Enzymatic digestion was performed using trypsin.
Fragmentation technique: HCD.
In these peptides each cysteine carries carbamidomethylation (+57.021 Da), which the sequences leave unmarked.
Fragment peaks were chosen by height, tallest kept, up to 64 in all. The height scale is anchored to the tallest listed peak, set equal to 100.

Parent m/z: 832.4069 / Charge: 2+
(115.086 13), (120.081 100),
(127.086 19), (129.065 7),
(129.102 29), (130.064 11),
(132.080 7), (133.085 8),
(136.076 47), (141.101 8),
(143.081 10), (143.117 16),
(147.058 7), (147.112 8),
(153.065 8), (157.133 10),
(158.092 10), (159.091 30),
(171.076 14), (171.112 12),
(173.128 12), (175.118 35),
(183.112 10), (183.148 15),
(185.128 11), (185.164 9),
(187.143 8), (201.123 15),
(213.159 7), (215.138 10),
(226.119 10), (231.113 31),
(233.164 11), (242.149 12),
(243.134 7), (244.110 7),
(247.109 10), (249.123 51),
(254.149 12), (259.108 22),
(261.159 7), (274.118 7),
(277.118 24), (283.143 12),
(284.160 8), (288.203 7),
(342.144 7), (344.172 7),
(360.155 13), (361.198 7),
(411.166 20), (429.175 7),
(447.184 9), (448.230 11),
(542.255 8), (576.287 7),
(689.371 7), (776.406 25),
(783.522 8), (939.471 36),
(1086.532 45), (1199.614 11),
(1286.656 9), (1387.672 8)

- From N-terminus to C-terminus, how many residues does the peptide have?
  Its length is 13 residues.

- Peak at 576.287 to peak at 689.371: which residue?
  The peaks are 113.084 apart, matching leucine or isoleucine (L/I) with residue mass 113.084.

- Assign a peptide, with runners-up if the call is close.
  EFTSLFYSLQSWR
Chance of being right: 99%

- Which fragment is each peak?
  120.08 = Imm-F, 249.12 = a2, 136.08 = Imm-Y, 1086.53 = y8, 939.47 = y7, 175.12 = y1, 159.09 = Imm-W, 776.41 = y6, 277.12 = b2, 259.11 = b2-H2O, 201.12 = internal-SL, 360.16 = b3-H2O, 242.15 = internal-LQ, 173.13 = internal-SL-CO, 233.16 = internal-LF-CO, 1199.61 = y9, 448.23 = y3, 158.09 = y1-NH3, 183.11 = internal-SL-H2O, 447.18 = b4-H2O, 1286.66 = y10, 576.29 = y4, 261.16 = internal-LF, 274.12 = internal-SW, 689.37 = y5, 344.17 = y2-NH3, 361.20 = y2

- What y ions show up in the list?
  y1, y2, y3, y4, y5, y6, y7, y8, y9 and y10.

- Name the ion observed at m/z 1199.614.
  The peak at m/z 1199.614 belongs to y9, i.e. the last 9 residues (LFYSLQSWR), charge 1+.